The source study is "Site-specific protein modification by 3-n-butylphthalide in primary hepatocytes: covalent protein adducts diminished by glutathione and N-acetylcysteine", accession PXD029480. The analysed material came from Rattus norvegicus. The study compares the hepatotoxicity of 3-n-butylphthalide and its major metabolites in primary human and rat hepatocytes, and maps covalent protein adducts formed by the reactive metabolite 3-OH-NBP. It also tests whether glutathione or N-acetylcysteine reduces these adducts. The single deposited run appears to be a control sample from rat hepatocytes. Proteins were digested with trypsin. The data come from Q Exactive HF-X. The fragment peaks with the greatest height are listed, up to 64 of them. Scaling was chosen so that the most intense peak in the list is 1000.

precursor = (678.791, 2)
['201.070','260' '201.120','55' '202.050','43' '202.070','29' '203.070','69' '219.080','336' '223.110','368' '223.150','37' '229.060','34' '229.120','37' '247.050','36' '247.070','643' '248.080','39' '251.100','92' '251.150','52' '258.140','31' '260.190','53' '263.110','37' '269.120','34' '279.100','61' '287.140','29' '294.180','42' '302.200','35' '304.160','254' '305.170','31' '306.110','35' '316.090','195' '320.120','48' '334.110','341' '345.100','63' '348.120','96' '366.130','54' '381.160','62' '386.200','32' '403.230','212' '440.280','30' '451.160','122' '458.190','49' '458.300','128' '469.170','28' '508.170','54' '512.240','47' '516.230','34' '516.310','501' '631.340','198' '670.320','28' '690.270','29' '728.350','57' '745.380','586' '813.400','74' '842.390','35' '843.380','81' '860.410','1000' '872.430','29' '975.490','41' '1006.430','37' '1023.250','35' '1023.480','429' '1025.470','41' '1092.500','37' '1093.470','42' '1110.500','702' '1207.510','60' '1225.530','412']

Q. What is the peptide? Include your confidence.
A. MDSYDNDLVER
Confidence: confident, 99%
Alternative assignments: none

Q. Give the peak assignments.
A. 219.080: a2, 229.060: b2-H2O, 229.120: int DL, 247.070: b2, 251.100: int SY, 287.140: y2-NH3, 304.160: y2, 306.110: a3, 316.090: b3-H2O, 334.110: b3, 348.120: int DSY-H2O, 366.130: int DSY, 386.200: y3-NH3, 403.230: y3, 458.190: int DNDL, 508.170: int YDND, 512.240: y8++, 516.310: y4, 631.340: y5, 728.350: y6-NH3, 745.380: y6, 842.390: y7-H2O, 843.380: y7-NH3, 860.410: y7, 1006.430: y8-NH3, 1023.480: y8, 1092.500: y9-H2O, 1093.470: y9-NH3, 1110.500: y9, 1207.510: y10-H2O, 1225.530: y10

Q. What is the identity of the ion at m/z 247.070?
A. m/z 247.070 is assigned as b2, that is, the first 2 residues (MD), charge 1+.

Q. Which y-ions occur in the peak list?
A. y2, y3, y4, y5, y6, y7, y8, y9 and y10.

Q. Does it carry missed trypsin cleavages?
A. None present.

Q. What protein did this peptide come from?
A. Long-chain-fatty-acid--CoA ligase 1 (Acsl1, P18163), residues 228 to 238.